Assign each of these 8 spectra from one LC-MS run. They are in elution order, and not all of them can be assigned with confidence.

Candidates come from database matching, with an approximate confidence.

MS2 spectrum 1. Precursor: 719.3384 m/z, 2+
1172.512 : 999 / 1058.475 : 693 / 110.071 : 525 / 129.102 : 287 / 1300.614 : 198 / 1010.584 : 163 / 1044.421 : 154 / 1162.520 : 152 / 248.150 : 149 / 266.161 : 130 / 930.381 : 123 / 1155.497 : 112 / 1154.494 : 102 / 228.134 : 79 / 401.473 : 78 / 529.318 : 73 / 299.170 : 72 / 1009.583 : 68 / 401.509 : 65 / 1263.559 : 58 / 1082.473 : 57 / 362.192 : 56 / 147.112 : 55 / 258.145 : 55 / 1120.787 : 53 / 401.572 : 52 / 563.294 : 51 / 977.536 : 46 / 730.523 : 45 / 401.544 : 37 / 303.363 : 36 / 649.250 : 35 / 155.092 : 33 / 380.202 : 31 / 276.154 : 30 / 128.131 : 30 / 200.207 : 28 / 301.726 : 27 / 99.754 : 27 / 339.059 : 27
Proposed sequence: HKNPNTGVYEEK plus a sodium ion in place of a proton (+21.982 Da), site not determined
Match probability: 40%
Precursor neutral mass: 1436.662 Da
Explained peaks: y1 +K (147.112), y2 +E (276.154), y9 (1058.475), y10 +N (1172.512), y11 +K (1300.614), b2 +HK (266.161), b3 +N (380.202), b10 (1162.520), y1-H2O (129.102), y2-H2O (258.145), y10-H2O (1154.494), y10-NH3 (1155.497), b2-H2O (248.150), b3-H2O (362.192), H immonium (110.071)

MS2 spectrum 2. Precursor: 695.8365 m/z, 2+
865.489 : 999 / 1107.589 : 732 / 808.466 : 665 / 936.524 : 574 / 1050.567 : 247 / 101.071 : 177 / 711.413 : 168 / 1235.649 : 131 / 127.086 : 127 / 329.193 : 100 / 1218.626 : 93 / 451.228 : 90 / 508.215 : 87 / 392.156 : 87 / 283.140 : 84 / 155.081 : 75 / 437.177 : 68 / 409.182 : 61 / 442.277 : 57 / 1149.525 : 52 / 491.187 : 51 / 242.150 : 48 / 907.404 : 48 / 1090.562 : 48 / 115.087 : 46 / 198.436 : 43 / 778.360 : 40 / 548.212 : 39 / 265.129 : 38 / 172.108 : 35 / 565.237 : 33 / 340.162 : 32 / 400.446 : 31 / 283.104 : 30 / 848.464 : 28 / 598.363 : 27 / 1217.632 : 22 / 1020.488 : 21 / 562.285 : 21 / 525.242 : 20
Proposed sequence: IQELESEAE(cam)SAK
Match probability: 35%
Precursor neutral mass: 1389.658 Da
Explained peaks: y5 (562.285), y7 +SE (778.360), y8 +E (907.404), y9 +L (1020.488), y10 +E (1149.525), b2 +IQ (242.150), Q immonium (101.071)

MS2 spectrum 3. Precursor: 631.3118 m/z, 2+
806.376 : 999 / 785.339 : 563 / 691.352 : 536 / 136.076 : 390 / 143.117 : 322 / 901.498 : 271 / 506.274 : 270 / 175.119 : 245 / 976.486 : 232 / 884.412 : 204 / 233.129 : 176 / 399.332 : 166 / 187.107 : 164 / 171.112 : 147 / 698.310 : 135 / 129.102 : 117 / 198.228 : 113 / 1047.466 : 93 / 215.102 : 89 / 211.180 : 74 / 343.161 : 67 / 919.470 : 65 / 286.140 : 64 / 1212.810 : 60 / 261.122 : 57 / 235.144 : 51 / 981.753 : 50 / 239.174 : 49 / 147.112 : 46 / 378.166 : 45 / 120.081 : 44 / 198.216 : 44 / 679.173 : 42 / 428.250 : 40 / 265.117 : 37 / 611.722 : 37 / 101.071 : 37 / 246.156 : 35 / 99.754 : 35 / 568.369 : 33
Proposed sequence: GLDGLN(deam)GQPYAR
Match probability: 99%
From protein: Heterogeneous nuclear ribonucleoprotein l (Hnrnp l), putative (C4QB35)
Precursor neutral mass: 1260.609 Da
Explained peaks: y1 +R (175.119), y2 +A (246.156), y4 +PY (506.274), y6 +GQ (691.352), y7 +N(deam) (806.376), y8 +L (919.470), y9 +G (976.486), b2 +GL (171.112), b3 +D (286.140), b4 +G (343.161), a2 (143.117), internal PY-CO (233.129), internal PY (261.122), Q immonium (101.071), Y immonium (136.076)

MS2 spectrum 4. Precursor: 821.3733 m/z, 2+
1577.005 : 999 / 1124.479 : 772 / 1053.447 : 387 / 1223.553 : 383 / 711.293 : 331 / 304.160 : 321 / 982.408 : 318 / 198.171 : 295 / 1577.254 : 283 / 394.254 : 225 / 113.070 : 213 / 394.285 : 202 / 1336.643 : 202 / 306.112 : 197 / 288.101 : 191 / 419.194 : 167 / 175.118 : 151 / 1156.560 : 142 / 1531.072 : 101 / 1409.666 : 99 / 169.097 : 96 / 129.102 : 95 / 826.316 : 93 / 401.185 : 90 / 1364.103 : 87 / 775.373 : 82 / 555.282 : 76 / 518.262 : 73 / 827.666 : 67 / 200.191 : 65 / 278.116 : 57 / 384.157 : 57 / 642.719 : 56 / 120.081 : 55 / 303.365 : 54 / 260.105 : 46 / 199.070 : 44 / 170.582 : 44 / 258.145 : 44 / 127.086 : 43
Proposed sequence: (cam)-M(ox)TLVAAGVDYEDER
Match probability: 70%
Precursor neutral mass: 1640.732 Da
Explained peaks: y1 +R (175.118), y2 +E (304.160), y5 +YED (711.293), y6 +D (826.316), y8 +GV (982.408), y9 +A (1053.447), y10 +A (1124.479), y12 +LV (1336.643), b2 +(cam)-M(ox)T (306.112), b3 +L (419.194), b4 +V (518.262), b11 (1223.553), b2-H2O (288.101), b3-H2O (401.185), a2 (278.116)

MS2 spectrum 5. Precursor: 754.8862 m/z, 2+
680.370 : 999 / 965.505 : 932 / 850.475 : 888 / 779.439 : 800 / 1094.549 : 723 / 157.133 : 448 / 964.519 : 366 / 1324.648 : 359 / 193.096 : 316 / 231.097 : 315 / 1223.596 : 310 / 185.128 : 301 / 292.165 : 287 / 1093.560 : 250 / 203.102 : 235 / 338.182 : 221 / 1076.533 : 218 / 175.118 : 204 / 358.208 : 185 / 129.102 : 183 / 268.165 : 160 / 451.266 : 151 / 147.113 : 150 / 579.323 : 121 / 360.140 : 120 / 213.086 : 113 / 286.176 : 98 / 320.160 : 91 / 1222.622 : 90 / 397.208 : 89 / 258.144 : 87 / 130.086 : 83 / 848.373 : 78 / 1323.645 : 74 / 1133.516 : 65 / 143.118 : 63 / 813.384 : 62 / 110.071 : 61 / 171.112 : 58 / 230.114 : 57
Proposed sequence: ALTEEN(deam)AVTQLYR
Match probability: 85%
Precursor neutral mass: 1507.758 Da
Explained peaks: y1 +R (175.118), y2 +Y (338.182), y3 +L (451.266), y4 +Q (579.323), y5 +T (680.370), y6 +V (779.439), y7 +A (850.475), y8 +N(deam) (965.505), y9 +E (1094.549), y10 +E (1223.596), y11 +T (1324.648), b2 +AL (185.128), b3 +T (286.176), y9-H2O (1076.533), b3-H2O (268.165), b4-H2O (397.208), a2 (157.133), internal AV-CO (143.118), internal AV (171.112), internal TE-CO (203.102), internal TE-H2O (213.086), internal TQ (230.114), internal TE (231.097), internal TEE (360.140)

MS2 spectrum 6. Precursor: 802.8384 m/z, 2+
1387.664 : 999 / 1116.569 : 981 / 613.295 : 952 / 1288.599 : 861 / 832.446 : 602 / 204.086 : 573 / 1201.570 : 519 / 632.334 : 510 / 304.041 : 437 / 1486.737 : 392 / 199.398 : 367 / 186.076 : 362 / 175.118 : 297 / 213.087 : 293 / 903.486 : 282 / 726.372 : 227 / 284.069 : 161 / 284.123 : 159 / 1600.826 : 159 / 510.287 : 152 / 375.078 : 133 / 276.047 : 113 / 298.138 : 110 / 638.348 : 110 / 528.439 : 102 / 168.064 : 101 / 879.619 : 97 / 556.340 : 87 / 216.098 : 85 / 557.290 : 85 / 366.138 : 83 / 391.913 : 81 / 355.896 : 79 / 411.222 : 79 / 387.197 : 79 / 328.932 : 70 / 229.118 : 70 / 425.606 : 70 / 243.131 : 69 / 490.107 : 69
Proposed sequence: C(pyrocam)C(cam)ADPDASITEVQR
Match probability: 90%
From protein: Protein FAM136A (G4LVF8)
Precursor neutral mass: 1603.662 Da
Explained peaks: y1 +R (175.118), y5 (632.334), y7 +SI (832.446), y8 +A (903.486), b2 +C(pyrocam)C(cam) (304.041), b3 +A (375.078), b4 +D (490.107), a2 (276.047), internal ADP (284.123)

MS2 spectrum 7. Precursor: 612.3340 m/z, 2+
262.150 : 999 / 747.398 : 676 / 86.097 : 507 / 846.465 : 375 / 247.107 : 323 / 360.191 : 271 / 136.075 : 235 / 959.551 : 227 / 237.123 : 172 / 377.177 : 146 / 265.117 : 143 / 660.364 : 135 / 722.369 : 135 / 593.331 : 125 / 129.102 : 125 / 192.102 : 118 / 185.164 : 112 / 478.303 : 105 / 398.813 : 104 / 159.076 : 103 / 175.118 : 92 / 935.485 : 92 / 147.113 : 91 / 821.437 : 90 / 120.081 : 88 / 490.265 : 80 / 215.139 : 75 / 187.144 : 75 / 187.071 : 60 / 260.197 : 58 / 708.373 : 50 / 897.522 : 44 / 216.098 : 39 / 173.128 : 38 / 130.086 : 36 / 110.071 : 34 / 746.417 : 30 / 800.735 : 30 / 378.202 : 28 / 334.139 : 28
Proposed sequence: YTLVSGIIN(deam)SR
Match probability: 99%
Precursor neutral mass: 1222.653 Da
Explained peaks: y1 +R (175.118), y2 +S (262.150), y3 +N(deam) (377.177), y4 +I (490.265), y6 +GI (660.364), y7 +S (747.398), y8 +V (846.465), y9 +L (959.551), b2 +YT (265.117), b3 +L (378.202), b2-H2O (247.107), b3-H2O (360.191), a2 (237.123), internal TL-CO (187.144), internal TL (215.139), L/I immonium (86.097), Y immonium (136.075)

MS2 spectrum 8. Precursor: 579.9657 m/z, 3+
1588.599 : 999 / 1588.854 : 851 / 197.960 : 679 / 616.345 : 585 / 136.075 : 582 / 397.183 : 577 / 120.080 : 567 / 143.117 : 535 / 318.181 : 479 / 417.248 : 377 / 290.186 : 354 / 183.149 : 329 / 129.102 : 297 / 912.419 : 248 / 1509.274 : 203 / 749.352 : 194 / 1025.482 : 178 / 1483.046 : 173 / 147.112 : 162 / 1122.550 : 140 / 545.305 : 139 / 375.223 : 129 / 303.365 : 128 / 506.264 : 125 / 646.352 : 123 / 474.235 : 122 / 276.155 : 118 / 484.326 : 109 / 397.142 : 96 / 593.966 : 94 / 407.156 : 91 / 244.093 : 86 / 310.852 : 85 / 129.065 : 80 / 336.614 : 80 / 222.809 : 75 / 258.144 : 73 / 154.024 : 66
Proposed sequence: (cam)-IFVQAPIYDQMVEK
Match probability: 75%
Precursor neutral mass: 1736.875 Da
Explained peaks: y1 +K (147.112), y2 +E (276.155), y3 +V (375.223), y4 +M (506.264), y6 +DQ (749.352), y7 +Y (912.419), y8 +I (1025.482), y9 +P (1122.550), b2 +(cam)-IF (318.181), b3 +V (417.248), b4 +Q (545.305), b5 +A (616.345), y1-H2O (129.102), y2-H2O (258.144), a1 (143.117), a2 (290.186), internal DQ (244.093), internal YDQ (407.156), F immonium (120.080), Y immonium (136.075)

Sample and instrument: Organism: Schistosoma mansoni. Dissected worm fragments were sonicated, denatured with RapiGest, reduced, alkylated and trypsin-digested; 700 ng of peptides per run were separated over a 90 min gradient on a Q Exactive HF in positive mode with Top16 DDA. Recorded for this sample: material: esophageal fragment of adult worm; time: adult, 45 days after mouse infection. The digesting enzyme was trypsin. Measured on Q Exactive HF.